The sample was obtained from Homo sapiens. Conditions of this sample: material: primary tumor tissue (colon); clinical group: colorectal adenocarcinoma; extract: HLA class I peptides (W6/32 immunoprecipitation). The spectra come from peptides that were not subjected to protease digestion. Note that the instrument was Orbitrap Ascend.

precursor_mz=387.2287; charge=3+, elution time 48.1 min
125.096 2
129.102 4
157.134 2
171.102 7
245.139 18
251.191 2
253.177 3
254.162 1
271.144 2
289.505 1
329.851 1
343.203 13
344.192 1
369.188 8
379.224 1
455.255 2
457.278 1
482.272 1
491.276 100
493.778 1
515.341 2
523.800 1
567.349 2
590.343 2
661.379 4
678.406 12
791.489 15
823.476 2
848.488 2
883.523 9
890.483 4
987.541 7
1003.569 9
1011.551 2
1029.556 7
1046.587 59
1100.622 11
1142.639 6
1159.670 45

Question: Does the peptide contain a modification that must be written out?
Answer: Modifications to report: none.

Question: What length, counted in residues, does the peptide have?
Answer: Its length is 9 residues.

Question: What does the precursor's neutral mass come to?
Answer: 1158.664 Da, i.e. (m/z − 1.00728) × 3.

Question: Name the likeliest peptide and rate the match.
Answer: RPDLARRYL - 99%

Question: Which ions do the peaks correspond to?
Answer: y5 at 678.406, y6 at 791.489, y8 at 1003.569, b2 at 254.162, b3 at 369.188, b4 at 482.272, y4-NH3 at 590.343, y5-NH3 at 661.379, y8-NH3++ at 493.778, b7-NH3 at 848.488, b8-NH3 at 1011.551, precursor at 1159.670